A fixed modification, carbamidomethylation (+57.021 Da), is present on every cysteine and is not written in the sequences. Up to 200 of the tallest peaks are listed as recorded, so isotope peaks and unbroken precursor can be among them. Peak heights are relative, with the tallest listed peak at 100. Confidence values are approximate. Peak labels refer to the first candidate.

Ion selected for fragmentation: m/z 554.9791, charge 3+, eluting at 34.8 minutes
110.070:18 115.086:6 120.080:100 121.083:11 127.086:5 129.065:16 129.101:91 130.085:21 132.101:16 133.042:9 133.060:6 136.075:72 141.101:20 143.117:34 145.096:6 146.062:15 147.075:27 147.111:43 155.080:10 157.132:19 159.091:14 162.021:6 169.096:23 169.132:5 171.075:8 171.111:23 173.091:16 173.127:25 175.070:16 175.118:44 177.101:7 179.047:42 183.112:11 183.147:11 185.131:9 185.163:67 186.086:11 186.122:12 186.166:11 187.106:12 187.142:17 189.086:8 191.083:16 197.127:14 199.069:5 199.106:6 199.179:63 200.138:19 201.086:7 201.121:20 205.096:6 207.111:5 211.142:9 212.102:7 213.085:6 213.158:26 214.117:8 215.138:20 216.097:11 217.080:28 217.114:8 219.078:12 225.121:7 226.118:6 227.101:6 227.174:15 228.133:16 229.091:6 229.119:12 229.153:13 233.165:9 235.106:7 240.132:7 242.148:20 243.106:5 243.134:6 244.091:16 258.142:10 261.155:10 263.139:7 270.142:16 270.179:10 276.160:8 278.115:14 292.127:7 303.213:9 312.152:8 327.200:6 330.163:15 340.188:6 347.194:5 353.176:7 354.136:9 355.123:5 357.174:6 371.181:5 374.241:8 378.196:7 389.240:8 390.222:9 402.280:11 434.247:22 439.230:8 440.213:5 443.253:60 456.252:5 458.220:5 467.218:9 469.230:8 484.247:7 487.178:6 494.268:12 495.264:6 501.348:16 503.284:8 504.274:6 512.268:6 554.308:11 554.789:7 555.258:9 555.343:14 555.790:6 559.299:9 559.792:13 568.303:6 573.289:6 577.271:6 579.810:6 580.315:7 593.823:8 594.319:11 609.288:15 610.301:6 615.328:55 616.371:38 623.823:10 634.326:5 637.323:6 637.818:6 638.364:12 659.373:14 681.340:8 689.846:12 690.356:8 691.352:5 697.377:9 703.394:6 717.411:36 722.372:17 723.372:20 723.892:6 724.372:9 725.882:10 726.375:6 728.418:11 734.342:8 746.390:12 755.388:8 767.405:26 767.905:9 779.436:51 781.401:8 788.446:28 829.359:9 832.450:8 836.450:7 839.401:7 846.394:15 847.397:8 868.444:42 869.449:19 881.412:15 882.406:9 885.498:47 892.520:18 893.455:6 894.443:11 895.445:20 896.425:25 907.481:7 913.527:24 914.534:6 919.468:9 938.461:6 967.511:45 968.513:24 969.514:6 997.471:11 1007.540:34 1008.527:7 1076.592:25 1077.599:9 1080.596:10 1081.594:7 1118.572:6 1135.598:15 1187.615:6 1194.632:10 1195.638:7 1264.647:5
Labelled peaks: 175.118 (y1), 303.213 (y2), 638.364 (y5), 767.405 (y6), 868.444 (y7), 967.511 (y8), 1080.596 (y9), 1194.632 (y10), 697.377 (y13(2+)), 725.882 (y14(2+)), 213.158 (b2), 270.179 (b3), 1007.540 (b11-18), 1008.527 (b11-17), 185.163 (a2), 136.075 (imm. Y), 186.166 (a2 M+1), 869.449 (y7 M+1), 968.513 (y8 M+1), 969.514 (y8 M+2), 1081.594 (y9 M+1), 1195.638 (y10 M+1)
Candidate: VLGAGANIVTEYATKR (99%)
Calculated monoisotopic mass: 1661.9101 Da
Matched intensity: 17%
Backbone bonds with an ion: 10 of 15
Observed mass: 1661.915 Da
Order not fixed by the main ion series: V1-L2, A4-A6, Y12-T14

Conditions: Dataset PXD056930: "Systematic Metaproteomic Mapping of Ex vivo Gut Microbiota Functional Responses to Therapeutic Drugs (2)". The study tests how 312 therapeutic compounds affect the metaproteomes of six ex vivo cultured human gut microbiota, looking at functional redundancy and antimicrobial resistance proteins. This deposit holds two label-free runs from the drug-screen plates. Experimental condition: organism: human gut metagenome; material: feces (ex vivo cultured gut microbiota). Digestion was done with trypsin. Acquisition: HCD on Orbitrap Exploris 480.